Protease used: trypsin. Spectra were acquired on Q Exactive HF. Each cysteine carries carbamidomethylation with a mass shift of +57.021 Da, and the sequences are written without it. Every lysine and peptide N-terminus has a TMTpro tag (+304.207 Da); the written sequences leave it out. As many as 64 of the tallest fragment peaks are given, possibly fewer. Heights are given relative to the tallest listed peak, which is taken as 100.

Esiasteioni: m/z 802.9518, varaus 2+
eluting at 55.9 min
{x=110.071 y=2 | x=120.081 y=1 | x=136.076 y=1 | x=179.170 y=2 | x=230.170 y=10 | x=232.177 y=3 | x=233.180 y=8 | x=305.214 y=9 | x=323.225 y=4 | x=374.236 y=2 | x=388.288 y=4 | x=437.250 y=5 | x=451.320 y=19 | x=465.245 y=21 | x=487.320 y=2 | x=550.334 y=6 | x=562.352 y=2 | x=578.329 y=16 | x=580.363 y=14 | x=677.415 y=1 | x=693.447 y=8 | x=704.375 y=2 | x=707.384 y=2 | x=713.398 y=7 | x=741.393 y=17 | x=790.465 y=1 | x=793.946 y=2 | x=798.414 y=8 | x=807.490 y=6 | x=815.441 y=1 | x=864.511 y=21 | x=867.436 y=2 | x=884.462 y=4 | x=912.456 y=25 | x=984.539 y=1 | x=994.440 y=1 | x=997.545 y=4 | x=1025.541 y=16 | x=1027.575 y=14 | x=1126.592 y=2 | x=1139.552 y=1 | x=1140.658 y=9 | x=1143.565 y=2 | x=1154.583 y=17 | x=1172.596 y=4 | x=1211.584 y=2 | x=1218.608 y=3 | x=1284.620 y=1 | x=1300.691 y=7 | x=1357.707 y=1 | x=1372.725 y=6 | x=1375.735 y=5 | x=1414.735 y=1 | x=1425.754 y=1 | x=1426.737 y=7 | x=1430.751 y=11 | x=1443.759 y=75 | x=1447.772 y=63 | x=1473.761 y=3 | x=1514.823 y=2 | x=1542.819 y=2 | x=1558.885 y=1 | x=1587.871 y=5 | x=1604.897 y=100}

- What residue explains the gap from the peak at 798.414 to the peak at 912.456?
  The residue matching the gap of 114.042 is asparagine (N), residue mass 114.043.

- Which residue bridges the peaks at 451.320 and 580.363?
  It works out to 129.043, which fits glutamate (E) (residue mass 129.043).

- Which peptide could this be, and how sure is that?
    CLYGNIEK (very high)

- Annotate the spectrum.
  m/z 136.08: immonium Y
m/z 305.21: intact tag
m/z 437.25: a1
m/z 451.32: y1
m/z 465.25: b1
m/z 550.33: a2
m/z 562.35: y2-H2O
m/z 578.33: b2
m/z 580.36: y2
m/z 693.45: y3
m/z 713.40: a3
m/z 741.39: b3
m/z 790.47: y4-NH3
m/z 793.95: prec-H2O²⁺
m/z 798.41: b4
m/z 807.49: y4
m/z 864.51: y5
m/z 884.46: a5
m/z 912.46: b5
m/z 997.55: a6
m/z 1025.54: b6
m/z 1027.58: y6
m/z 1126.59: a7
m/z 1140.66: y7
m/z 1154.58: b7
m/z 1604.90: prec